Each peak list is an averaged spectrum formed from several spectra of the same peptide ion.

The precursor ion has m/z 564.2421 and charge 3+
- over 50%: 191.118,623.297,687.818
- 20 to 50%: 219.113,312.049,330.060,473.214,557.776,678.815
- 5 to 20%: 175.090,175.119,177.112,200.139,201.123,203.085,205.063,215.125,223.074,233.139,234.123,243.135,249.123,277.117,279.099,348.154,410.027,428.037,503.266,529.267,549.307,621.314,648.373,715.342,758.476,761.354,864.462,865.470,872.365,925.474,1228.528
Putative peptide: AFEMGWRPDMS(ph)GVK
Match confidence: 99%
Competing matches: none in contention
PTMs: phosphorylation on S11
Monoisotopic mass: 1689.7044 Da
Explained intensity: 54%
Species: Escherichia coli
Residues the ladder does not order: A1-F2, M4-K14
Labelled peaks:
191.118: a2+
219.113: b2+
249.123: FE-CO internal
277.117: FE internal
348.154: b3+
503.266: y5-H3PO4+
529.267: y9-H3PO4++
557.776: y10-H3PO4++
623.297: y11-H3PO4++
687.818: y12-H3PO4++
715.342: y7-H3PO4+
761.354: y13-H3PO4++

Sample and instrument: The sample originates from Escherichia coli. Fragmentation = HCD.